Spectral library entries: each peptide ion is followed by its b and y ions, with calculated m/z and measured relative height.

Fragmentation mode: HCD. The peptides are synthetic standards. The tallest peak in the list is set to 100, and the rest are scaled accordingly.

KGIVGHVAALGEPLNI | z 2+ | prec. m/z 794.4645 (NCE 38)
132.102 11 y1
186.124 7 b2
246.145 100 y2
299.208 15 b3
359.229 12 y3
381.735 70 b8²⁺
398.276 24 b4
417.253 88 b9²⁺
455.298 12 b5
456.282 55 y4
473.795 17 b10²⁺
502.306 30 b11²⁺
566.827 16 b12²⁺
567.319 7 y11²⁺
592.357 73 b6
615.354 12 b13²⁺
691.425 62 b7
762.462 48 b8
833.499 81 b9
946.583 63 b10
1003.605 30 b11
1132.647 76 b12
1133.631 28 y11
1342.784 3 b14

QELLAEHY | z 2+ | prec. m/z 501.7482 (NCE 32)
182.081 9 y1
258.108 20 b2
316.656 4 y5²⁺
319.140 100 y2
371.193 10 b3
373.198 2 y6²⁺
411.211 15 b7²⁺
448.183 23 y3
519.220 96 y4
632.304 59 y5
684.356 1 b6
745.388 37 y6
821.415 1 b7
874.430 6 y7

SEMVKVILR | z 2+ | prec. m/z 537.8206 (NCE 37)
175.119 26 y1
217.082 91 b2
288.203 6 y2
314.729 11 y5²⁺
348.122 33 b3
364.263 5 y6²⁺
401.287 21 y3
429.783 11 y7²⁺
447.191 3 b4
494.305 4 y8²⁺
500.355 54 y4
628.450 100 y5
674.354 3 b6
727.519 51 y6
787.438 1 b7
858.559 37 y7
987.602 1 y8